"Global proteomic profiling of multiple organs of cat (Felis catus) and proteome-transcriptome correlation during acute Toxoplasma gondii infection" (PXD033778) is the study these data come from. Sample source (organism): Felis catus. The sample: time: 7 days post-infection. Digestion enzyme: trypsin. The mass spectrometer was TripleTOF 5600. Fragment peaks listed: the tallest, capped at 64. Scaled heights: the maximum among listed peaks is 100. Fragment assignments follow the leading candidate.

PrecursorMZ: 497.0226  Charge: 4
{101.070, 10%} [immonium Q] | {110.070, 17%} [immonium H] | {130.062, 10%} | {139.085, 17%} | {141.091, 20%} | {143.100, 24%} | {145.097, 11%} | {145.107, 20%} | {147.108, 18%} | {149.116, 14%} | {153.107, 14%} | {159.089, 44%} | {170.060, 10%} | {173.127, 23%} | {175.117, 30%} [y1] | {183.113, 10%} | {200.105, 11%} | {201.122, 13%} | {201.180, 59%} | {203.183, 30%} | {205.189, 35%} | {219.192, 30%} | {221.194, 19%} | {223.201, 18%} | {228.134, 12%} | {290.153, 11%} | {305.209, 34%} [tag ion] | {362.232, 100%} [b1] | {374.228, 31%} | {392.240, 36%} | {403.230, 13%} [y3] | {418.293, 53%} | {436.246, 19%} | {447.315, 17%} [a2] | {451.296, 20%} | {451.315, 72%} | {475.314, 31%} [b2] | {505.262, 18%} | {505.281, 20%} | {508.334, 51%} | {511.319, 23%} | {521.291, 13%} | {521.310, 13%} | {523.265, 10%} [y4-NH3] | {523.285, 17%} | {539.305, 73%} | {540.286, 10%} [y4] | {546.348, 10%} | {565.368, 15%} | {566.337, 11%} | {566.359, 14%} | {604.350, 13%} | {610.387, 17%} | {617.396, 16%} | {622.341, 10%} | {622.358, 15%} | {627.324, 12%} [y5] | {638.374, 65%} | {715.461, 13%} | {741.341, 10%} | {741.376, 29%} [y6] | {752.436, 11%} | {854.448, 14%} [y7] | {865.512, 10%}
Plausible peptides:
1. [iTRAQ8plex]-GLQESLAQLNSHLDR: 99%
Elemental formula: C77[13C]7H141N26[15N]O28
Bond coverage: 8 of 14
Source protein: Apolipoprotein A-IV (APOA4, M3W955)
Observed mass: 1984.061 Da
Residues the ladder does not order: Q3-Q8, L13-D14